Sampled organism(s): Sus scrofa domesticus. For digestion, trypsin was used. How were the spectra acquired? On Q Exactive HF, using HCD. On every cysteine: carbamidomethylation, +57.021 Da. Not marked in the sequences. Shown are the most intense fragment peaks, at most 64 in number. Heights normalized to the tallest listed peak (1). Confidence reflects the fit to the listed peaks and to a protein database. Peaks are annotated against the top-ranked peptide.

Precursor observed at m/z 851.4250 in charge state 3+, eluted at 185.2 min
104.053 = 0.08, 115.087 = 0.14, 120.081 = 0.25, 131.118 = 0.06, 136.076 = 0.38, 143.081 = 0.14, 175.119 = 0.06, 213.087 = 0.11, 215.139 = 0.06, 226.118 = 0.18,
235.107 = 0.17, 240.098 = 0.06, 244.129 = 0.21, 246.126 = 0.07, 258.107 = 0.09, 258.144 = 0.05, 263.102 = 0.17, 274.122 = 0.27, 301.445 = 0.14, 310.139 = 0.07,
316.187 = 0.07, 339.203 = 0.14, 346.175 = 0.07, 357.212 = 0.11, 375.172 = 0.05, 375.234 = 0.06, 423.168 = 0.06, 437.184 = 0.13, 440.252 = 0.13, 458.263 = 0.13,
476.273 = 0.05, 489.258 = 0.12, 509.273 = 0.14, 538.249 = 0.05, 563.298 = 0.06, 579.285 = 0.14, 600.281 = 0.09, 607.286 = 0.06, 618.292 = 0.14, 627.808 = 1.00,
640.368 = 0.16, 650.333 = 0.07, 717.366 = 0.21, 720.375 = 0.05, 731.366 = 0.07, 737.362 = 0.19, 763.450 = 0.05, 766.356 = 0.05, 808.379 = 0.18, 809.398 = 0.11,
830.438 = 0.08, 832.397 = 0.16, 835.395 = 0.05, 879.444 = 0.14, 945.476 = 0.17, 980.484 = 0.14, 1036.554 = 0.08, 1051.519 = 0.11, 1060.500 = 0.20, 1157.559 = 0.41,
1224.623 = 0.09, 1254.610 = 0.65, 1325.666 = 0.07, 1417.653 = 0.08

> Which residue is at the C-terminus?
Arginine, written R.

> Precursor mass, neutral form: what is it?
It comes to 2551.253 Da, via (m/z − 1.00728) × 3.

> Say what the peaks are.
115.09 a1, 120.08 F immonium, 136.08 Y immonium, 143.08 b1, 175.12 y1, 213.09 int(PD), 215.14 int(TL), 226.12 b2-H2O, 244.13 b2, 246.13 int(CL-CO), 258.14 int(VTG), 274.12 int(CL), 310.14 int(PPD), 316.19 int(TLT), 339.20 b3-H2O, 357.21 b3, 375.17 int(LTC), 440.25 b4-H2O, 458.26 b4, 489.26 y3, 538.25 int(PPDID), 579.29 y9++, 600.28 b5-H2O, 618.29 b5, 627.81 y10++, 717.37 y5, 731.37 b6, 830.44 b7, 832.40 y6, 945.48 y7, 1060.50 y8, 1157.56 y9, 1254.61 y10, 1417.65 y11

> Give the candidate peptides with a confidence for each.
#1 [Carbamyl]-VTLTCLVTGFYPPDIDVEWQR (85%)
#2 none of these (15%)